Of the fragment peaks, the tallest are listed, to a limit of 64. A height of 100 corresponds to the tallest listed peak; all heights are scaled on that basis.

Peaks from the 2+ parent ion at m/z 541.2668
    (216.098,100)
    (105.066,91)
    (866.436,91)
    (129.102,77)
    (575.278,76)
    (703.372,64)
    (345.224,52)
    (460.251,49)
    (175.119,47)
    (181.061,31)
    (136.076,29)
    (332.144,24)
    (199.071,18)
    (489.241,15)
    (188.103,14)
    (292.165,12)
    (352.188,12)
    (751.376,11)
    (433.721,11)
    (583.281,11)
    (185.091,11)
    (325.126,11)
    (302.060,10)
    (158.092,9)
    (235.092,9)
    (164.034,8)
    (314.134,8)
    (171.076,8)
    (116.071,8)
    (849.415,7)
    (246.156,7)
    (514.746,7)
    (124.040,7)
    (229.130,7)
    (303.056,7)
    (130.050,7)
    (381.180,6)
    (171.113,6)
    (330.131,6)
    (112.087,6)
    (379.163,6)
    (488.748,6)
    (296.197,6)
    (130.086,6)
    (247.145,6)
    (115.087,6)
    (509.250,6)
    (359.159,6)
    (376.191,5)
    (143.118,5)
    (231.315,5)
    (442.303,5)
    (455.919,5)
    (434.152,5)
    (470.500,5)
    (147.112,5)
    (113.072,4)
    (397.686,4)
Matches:
1) SQYKDDVAR, probability 99%
Formula: C45H72N14O17 | Calculated monoisotopic mass: 1080.5200 Da | Bond coverage: 7 of 8 | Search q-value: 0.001 | Protein match: (thale cress) hypothetical protein (AXX17_At1g03340, A0A178WEF3) | Observed mass: 1080.519 Da | Peptide ends: one end was not made by the enzyme
Annotation: 216.098 (b2) | 866.436 (y7) | 575.278 (y5) | 703.372 (y6) | 345.224 (y3) | 460.251 (y4) | 175.119 (y1) | 136.076 (immonium Y) | 199.071 (b2-NH3) | 489.241 (b4-H2O) | 188.103 (a2) | 292.165 (internal-YK) | 352.188 (y6 2+) | 433.721 (y7 2+) | 158.092 (y1-NH3) | 849.415 (y7-NH3) | 246.156 (y2) | 229.130 (y2-NH3) | 171.113 (internal-VA) | 330.131 (internal-DDV) | 112.087 (immonium R-NH3) | 379.163 (b3) | 488.748 (y8-H2O 2+) | 143.118 (internal-VA-CO)

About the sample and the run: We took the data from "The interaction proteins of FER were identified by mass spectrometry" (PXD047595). The analysed material came from Arabidopsis thaliana. Proteolysis: trypsin. Spectra were acquired by HCD fragmentation; the instrument was Q Exactive Plus.